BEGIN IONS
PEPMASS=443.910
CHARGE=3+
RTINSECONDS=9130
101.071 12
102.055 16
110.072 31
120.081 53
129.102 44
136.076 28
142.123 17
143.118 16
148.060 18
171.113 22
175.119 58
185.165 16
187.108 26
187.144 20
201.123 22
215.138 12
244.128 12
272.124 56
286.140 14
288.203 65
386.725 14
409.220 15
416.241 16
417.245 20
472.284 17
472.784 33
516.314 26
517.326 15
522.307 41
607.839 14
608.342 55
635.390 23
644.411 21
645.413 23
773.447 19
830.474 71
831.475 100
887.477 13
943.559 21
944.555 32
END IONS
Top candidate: LTDIDHLLFSR (prob. 99%)
Formula: C60H96N16O18
Theoretical neutral mass: 1328.7089 Da
Matched intensity: 24%
Bond coverage: 7 of 10
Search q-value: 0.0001
Residues the ladder does not order: L1-T2, D3-I4, F9-S10
Interpreted peaks: {"110.072": "immonium H", "120.081": "immonium F", "175.119": "y_1", "187.144": "a_2", "215.138": "b_2", "386.725": "y_6^2", "409.220": "y_3", "522.307": "y_4", "635.390": "y_5", "887.477": "y_7"}

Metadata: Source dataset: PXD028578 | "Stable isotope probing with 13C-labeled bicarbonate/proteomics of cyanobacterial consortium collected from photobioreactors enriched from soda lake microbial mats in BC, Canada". Conditions of this sample: organism: cyanobacterial consortium (Candidatus Phormidium alkaliphilum with heterotrophic bacteria); material: cell pellet; treatment: 13C-bicarbonate (2% 13C); setting: stirred photobioreactor, 16:8 h light:dark. The protease used was trypsin. Fragmentation: HCD; instrument: Q Exactive.